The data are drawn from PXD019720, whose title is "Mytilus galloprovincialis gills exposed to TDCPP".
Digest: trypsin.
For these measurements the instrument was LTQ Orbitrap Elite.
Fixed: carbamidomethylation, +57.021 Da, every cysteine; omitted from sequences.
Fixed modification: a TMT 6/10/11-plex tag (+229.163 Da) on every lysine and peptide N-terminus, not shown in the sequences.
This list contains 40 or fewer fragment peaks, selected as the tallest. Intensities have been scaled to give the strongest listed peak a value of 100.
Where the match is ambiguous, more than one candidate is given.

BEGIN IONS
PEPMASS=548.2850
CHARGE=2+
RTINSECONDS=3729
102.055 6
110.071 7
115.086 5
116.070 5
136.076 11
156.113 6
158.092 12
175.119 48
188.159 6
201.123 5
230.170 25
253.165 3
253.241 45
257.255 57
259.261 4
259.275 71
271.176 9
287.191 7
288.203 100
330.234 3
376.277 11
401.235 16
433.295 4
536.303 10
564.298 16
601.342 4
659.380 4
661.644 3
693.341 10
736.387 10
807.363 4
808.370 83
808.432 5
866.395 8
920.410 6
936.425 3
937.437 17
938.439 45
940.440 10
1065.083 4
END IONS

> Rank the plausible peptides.
GNYEDLR (confidence 99%)

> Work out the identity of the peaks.
175.119 -> y1; 288.203 -> y2; 287.191 -> b1; 401.235 -> b2; 564.298 -> b3; 693.341 -> b4; 808.370 -> b5; 158.092 -> y1-NH3; 271.176 -> y2-NH3; 536.303 -> a3; 102.055 -> immonium E; 136.076 -> immonium Y; 230.170 -> whole tag

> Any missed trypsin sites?
The peptide contains none.

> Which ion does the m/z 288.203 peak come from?
The peak at m/z 288.203 is assigned to y2, which represents the last 2 residues (LR), charge 1+.

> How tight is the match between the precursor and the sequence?
Calculation gives m/z 548.2852, hence an error of -0.4 ppm.